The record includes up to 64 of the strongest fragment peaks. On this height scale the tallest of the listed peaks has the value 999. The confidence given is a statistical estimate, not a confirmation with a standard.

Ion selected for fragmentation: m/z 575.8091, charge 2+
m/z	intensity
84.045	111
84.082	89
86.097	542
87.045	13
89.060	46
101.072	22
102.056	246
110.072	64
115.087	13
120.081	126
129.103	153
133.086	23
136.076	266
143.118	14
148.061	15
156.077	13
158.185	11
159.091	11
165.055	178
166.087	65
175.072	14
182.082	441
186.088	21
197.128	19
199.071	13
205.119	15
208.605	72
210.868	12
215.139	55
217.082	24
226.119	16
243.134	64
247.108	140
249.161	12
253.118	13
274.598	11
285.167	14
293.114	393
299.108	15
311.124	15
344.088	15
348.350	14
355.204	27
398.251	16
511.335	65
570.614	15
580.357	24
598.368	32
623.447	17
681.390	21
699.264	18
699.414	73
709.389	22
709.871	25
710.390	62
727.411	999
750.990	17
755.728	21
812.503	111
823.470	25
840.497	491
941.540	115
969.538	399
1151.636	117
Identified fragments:
- 84.045: E-18 immonium
- 86.097: L/I immonium
- 101.072: a1
- 102.056: E immonium
- 136.076: Y immonium
- 182.082: y1
- 199.071: internal SE-18
- 215.139: internal EI-28
- 217.082: internal SE
- 243.134: internal EI
- 285.167: b2
- 293.114: y2-18
- 311.124: y2
- 355.204: b6-18^2
- 398.251: b3
- 511.335: b4
- 580.357: b5-18
- 598.368: b5
- 699.414: a6
- 710.390: b6-17
- 727.411: b6
- 812.503: a7
- 823.470: b7-17
- 840.497: b7
- 941.540: a8
- 969.538: b8
Best hit: QRLISEIEY - high
Mods: none
Formula: C51H83N13O17
Intensity explained: 76%
Cleavages seen: 7 of 8
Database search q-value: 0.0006
Species: Homo sapiens
Precursor neutral mass: 1149.604 Da

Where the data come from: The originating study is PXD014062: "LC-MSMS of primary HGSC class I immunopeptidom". This sample is of Homo sapiens origin. Survey of the MHC class I immunopeptidome of primary high-grade serous ovarian cancer tumors to find tumor-specific antigens, including those from non-exonic and aberrantly expressed sequences. Each tumor was analysed separately, with some tumors injected twice; there are no treatment or control groups. Sample details: material: ovarian tumor tissue; clinical group: high-grade serous ovarian carcinoma; extract: MHC class I immunoprecipitated peptides (W6/32). Prep note: protease digestion skipped. Spectrometer: Q Exactive HF.